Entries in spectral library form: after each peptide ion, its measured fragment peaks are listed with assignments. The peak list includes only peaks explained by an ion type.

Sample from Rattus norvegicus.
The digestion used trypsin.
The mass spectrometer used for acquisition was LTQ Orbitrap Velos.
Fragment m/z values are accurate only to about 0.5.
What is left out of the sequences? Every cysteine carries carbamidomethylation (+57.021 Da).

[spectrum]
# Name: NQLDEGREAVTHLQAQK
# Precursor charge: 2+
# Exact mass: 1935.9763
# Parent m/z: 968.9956
|mass|rel_int|annotation|
|---|---|---|
|346.22|8|y3+|
|457.29|7|y4-NH3+|
|474.37|15|y4+|
|587.39|19|y5+|
|724.56|37|y6+|
|725.44|17|y6+ isotope|
|732.56|16|b13++|
|734.07|73|y13++|
|782.66|7|y14-H2O++|
|791.48|6|y14++|
|796.63|58|b14++|
|807.55|7|y7-H2O+|
|825.47|60|y7+|
|826.50|16|y7+ isotope|
|832.15|50|b15++|
|896.20|100|b16++|
|912.26|10|y16++|
|924.59|12|y8+|
|942.59|15|b8+|
|943.52|8|b8+ isotope|
|960.32|39|prec-H2O++|
|995.73|14|y9+|
|996.63|10|y9+ isotope|
|1013.50|13|b9+|
|1084.61|7|a10+|
|1095.61|12|b10-NH3+|
|1112.60|72|b10+|
|1113.61|27|b10+ isotope|
|1124.63|6|y10+|
|1195.67|8|b11-H2O+|
|1196.66|11|b11-NH3+|
|1213.64|35|b11+|
|1214.68|13|b11+ isotope|
|1337.75|15|y12+|
|1338.68|8|y12+ isotope|
|1350.66|33|b12+|
|1351.70|19|b12+ isotope|
|1446.64|6|b13-NH3+|
|1449.80|6|y13-NH3+|
|1463.66|46|b13+|
|1464.64|21|b13+ isotope|
|1466.68|13|y13+|
Probability: 0.99

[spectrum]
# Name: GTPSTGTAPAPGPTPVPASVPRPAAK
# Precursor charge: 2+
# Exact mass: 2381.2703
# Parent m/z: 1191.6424
|mass|rel_int|annotation|
|---|---|---|
|639.37|20|y6+|
|640.44|4|y6+ isotope|
|771.57|19|y16++|
|823.37|22|b10-H2O+|
|824.37|6|b10-H2O+ isotope|
|841.41|5|b10+|
|855.69|19|y18++|
|891.31|8|y19++|
|977.20|3|b12-H2O+|
|993.63|51|y10+|
|994.70|17|y10+ isotope|
|1112.85|59|y24++|
|1175.54|5|b14-H2O+|
|1371.50|11|b16-H2O+|
|1372.55|4|b16-H2O+ isotope|
|1387.63|9|y14+|
|1388.58|6|y14+ isotope|
|1389.46|17|b16+|
|1390.44|7|b16+ isotope|
|1444.60|5|y15+|
|1541.49|100|y16+|
|1542.47|72|y16+ isotope|
|1709.50|80|y18+|
|1710.49|63|y18+ isotope|
Probability: 0.99

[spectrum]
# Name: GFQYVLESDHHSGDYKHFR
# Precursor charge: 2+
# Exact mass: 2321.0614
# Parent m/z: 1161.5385
|mass|rel_int|annotation|
|---|---|---|
|459.24|12|y3+|
|496.28|5|b4+|
|587.28|6|y4+|
|595.26|7|b5+|
|708.26|10|b6+|
|750.44|93|y5+|
|751.38|34|y5+ isotope|
|837.47|14|b7+|
|838.38|8|b7+ isotope|
|922.40|16|y7+|
|924.54|6|b8+|
|991.52|7|y8-H2O+|
|995.70|5|y16++|
|1009.53|29|y8+|
|1010.54|12|y8+ isotope|
|1039.54|5|b9+|
|1146.60|35|y9+|
|1147.62|17|y9+ isotope|
|1152.43|10|prec-H2O++|
|1176.57|8|b10+|
|1177.60|5|b10+ isotope|
|1265.47|8|y10-H2O+|
|1283.53|100|y10+|
|1284.58|55|y10+ isotope|
|1313.42|23|b11+|
|1314.47|10|b11+ isotope|
|1398.49|14|y11+|
|1399.54|6|y11+ isotope|
|1400.38|12|b12+|
|1401.50|6|b12+ isotope|
|1485.38|23|y12+|
|1486.38|23|y12+ isotope|
|1554.42|26|b14-H2O+|
|1555.34|9|b14-H2O+ isotope|
Probability: 0.99

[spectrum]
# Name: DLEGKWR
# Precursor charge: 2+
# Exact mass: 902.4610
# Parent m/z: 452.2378
|mass|rel_int|annotation|
|---|---|---|
|175.07|9|y1+|
|201.11|82|a2+|
|229.09|41|b2+|
|338.31|30|y5++|
|340.23|3|b3-H2O+|
|358.17|15|b3+|
|359.36|4|b3+ isotope|
|361.23|33|y2+|
|362.25|5|y2+ isotope|
|394.88|100|y6++|
|415.19|5|b4+|
|443.13|50|prec-H2O++|
|489.35|10|y3+|
|490.46|3|y3+ isotope|
|529.28|2|y4-NH3+|
|543.26|5|b5+|
|546.34|96|y4+|
|547.33|27|y4+ isotope|
|657.35|4|y5-H2O+|
|658.34|5|y5-NH3+|
|675.37|89|y5+|
|676.35|26|y5+ isotope|
|729.37|5|b6+|
|730.38|2|b6+ isotope|
Probability: 0.99

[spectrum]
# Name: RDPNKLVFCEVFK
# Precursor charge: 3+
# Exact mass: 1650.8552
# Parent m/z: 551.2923
|mass|rel_int|annotation|
|---|---|---|
|244.17|5|a2+|
|272.08|48|b2+|
|294.13|5|y2+|
|353.87|44|b6-H2O++|
|362.67|22|b6++|
|393.27|8|y3+|
|412.34|26|b7++|
|483.26|14|b4+|
|485.63|11|b8++|
|521.24|6|y8++|
|611.30|62|b5+|
|612.37|12|b5+ isotope|
|680.09|16|b11++|
|682.22|22|y5+|
|683.34|5|y5+ isotope|
|691.09|53|y11++|
|724.46|5|b6+|
|753.67|12|b12++|
|829.40|100|y6+|
|830.41|32|y6+ isotope|
|928.45|69|y7+|
|929.42|30|y7+ isotope|
|1041.48|13|y8+|
|1042.61|9|y8+ isotope|
Probability: 0.99

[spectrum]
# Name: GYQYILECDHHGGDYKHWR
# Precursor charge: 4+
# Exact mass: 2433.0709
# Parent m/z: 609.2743
|mass|rel_int|annotation|
|---|---|---|
|193.11|10|a2+|
|221.00|8|b2+|
|349.09|10|b3+|
|361.26|3|y2+|
|395.38|26|y5++|
|498.31|9|y3+|
|499.38|3|y3+ isotope|
|512.17|11|b4+|
|566.43|22|y13+++|
|625.24|7|b5+|
|641.79|26|y15+++|
|646.71|3|y10++|
|696.21|100|y16+++|
|738.95|54|y17+++|
|789.45|3|y5+|
|823.56|40|b14++|
Probability: 0.99